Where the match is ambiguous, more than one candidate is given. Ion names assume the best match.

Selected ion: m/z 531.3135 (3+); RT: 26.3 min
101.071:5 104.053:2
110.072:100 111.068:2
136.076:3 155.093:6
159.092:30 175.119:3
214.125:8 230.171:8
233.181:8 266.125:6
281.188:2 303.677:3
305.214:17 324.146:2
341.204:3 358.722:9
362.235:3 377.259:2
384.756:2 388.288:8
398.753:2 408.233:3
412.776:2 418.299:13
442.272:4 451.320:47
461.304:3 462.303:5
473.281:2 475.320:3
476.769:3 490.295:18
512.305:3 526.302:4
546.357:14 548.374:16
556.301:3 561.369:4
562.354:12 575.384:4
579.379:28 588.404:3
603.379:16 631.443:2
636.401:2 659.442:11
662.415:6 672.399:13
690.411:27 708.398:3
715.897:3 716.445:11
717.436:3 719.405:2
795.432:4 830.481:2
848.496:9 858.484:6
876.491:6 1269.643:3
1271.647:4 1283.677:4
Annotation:
ion	m/z
immonium Q	101.071
immonium H	110.072
immonium W	159.092
internal HQ	266.125
cleaved tag	305.214
internal WH	324.146
y_3 2+	358.722
b_1	362.235
y_1	451.320
a_2	462.303
b_2	490.295
y_2-H2O	561.369
y_2-NH3	562.354
a_3	575.384
y_2	579.379
b_3	603.379
a_4	662.415
b_4-H2O	672.399
b_4	690.411
y_3	716.445
a_5	848.496
b_5-H2O	858.484
b_5	876.491
Matches:
1. (+304.21)-GQLSWHQK(+304.21) - 99%
Chemical formula: C60[13C]14H116N16[15N]4O18
Calculated monoisotopic mass: 1590.9128 Da
Cleavages seen: 7 of 7
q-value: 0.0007
Source protein: SWI/SNF-related matrix-associated actin-dependent regulator of chromatin subfamily B member 1 (SMARCB1, Q12824)
Residues: 317-324
Stretches of unproven order: none

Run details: organism=Homo sapiens. Recorded for this sample: material: cells; health: childhood B cell precursor acute lymphoblastic leukemia; extract: soluble protein after heat treatment; fraction: 56. Proteins were subjected to digestion with trypsin. MS instrument: Q Exactive HF | fragmentation: HCD.